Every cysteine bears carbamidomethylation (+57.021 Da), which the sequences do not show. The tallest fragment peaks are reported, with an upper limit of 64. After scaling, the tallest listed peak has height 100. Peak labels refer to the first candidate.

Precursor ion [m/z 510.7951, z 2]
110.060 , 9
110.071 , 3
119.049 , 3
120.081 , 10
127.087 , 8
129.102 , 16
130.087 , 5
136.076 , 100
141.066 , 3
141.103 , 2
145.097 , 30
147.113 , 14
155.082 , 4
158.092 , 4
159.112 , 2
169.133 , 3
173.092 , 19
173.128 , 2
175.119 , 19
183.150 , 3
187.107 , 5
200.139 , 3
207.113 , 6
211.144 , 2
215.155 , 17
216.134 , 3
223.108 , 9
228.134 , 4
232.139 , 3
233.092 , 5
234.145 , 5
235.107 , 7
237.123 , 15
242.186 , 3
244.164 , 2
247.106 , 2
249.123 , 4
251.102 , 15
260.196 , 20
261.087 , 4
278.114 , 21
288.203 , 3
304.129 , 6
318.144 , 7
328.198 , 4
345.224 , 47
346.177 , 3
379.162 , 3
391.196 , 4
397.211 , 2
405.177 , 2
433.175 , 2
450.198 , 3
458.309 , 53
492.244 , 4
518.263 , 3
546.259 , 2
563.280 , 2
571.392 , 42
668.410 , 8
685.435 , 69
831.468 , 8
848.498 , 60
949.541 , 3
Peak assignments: y1 +R 175.119, y2 +L 288.203, y3 +G 345.224, y4 +L 458.309, y5 +L 571.392, y6 +N 685.435, y7 +Y 848.498, y8 +T 949.541, b2 +AT 173.092, b4 +YN 450.198, b5 +L 563.280, y1-NH3 158.092, y3-NH3 328.198, y6-NH3 668.410, y7-NH3 831.468, b2-H2O 155.082, b3-H2O 318.144, b4-NH3 433.175, b5-NH3 546.259, a2 145.097, NL-CO internal 200.139, NL internal 228.134, YN internal 278.114, TYN internal 379.162, YNL internal 391.196, TYNL internal 492.244, Y immonium 136.076
Proposed sequence: ATYNLLGLR
Match confidence: almost certain
Intensity explained: 70% | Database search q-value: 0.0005 | Protein's organism: Brachypodium distachyon | Observed mass: 1019.576 Da | Order taken from the database: none

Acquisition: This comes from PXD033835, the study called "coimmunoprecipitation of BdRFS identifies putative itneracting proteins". Species sampled: Brachypodium distachyon. Conditions of this sample: material: leaf; health: healthy; extract: co-immunoprecipitation eluate, in-gel trypsin digest. The proteins underwent trypsin digestion. Recorded on Q Exactive HF. Fragment m/z values are singly charged equivalents where a charge could be assigned, and as recorded otherwise.